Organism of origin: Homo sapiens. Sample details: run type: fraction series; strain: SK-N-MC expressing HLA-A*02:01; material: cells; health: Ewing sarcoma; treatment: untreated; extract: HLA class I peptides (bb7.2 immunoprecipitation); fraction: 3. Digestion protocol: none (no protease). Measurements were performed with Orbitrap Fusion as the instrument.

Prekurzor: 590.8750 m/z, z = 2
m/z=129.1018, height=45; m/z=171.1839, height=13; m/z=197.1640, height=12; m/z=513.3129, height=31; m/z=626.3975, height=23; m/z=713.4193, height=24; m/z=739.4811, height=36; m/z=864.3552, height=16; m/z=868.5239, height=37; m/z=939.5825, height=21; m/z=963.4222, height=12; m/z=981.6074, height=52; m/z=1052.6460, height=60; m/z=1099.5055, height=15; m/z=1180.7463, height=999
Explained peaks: y4 (513.3129), y5 +I (626.3975), y6 +I (739.4811), y7 +E (868.5239), y8 +L (981.6074), y9 +A (1052.6460), precursor (1180.7463)
Interpretation: KALEIIPRQL - very high, 99%
Modifications: none
Chemical formula: C54H97N15O14
Monoisotopic mass: 1179.7339 Da
Precursor mass error: +1.3 ppm
Share of listed intensity explained: 89%
Bonds covered: 6 of 9
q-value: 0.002
Protein: T-complex protein 1 subunit eta (CCT7, Q99832)
Location: 440-449
Measured neutral mass: 1179.735 Da
Residues whose order the peaks leave open: P7-L10